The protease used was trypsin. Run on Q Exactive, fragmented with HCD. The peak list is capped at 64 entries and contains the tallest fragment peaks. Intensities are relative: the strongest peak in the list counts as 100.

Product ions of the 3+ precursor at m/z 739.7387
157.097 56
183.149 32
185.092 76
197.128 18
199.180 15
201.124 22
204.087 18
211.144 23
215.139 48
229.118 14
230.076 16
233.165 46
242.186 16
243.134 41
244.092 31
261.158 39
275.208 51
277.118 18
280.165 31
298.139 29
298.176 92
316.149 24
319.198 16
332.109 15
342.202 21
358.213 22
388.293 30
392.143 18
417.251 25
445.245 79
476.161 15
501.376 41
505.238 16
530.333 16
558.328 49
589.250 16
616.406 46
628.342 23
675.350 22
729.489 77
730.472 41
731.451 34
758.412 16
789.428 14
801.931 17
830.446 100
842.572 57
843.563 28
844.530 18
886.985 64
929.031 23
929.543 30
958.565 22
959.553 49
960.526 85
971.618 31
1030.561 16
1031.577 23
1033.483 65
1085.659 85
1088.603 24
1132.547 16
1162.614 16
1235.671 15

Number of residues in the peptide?
20 residues.

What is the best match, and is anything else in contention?
SPIFLGSTDDVNEILDIIKK (prob. 0.99)

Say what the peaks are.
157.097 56 a2
183.149 32 int(PI-CO)
185.092 76 b2
197.128 18 ?
199.180 15 ?
201.124 22 int(LD-CO)
204.087 18 ?
211.144 23 int(PI)
215.139 48 int(EI-CO)
229.118 14 int(LD)
230.076 16 ?
233.165 46 int(IF-CO)
242.186 16 int(IK)
243.134 41 int(EI)
244.092 31 int(NE)
261.158 39 int(IF)
275.208 51 y2
277.118 18 ?
280.165 31 b3-H2O
298.139 29 ?
298.176 92 b3
316.149 24 ?
319.198 16 ?
332.109 15 int(TDD)
342.202 21 int(ILD)
358.213 22 int(PIF)
388.293 30 y3
392.143 18 ?
417.251 25 a4
445.245 79 b4
476.161 15 ?
501.376 41 y4
505.238 16 ?
530.333 16 a5
558.328 49 b5
589.250 16 ?
616.406 46 y5
628.342 23 ?
675.350 22 ?
729.489 77 y6
730.472 41 ?
731.451 34 ?
758.412 16 y13^2
789.428 14 ?
801.931 17 y14^2
830.446 100 y15^2
842.572 57 y7
843.563 28 ?
844.530 18 ?
886.985 64 y16^2
929.031 23 ?
929.543 30 ?
958.565 22 ?
959.553 49 ?
960.526 85 y17^2
971.618 31 y8
1030.561 16 ?
1031.577 23 ?
1033.483 65 b10
1085.659 85 y9
1088.603 24 ?
1132.547 16 b11
1162.614 16 ?
1235.671 15 ?

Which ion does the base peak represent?
m/z 830.446 is identified as y15^2, representing the last 15 residues (GSTDDVNEILDIIKK), charge 2+.

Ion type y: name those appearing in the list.
y2, y3, y4, y5, y6, y7, y8, y9, y13, y14, y15, y16 and y17.

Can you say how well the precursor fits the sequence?
We calculate m/z 739.7386, so the error is +0.1 ppm.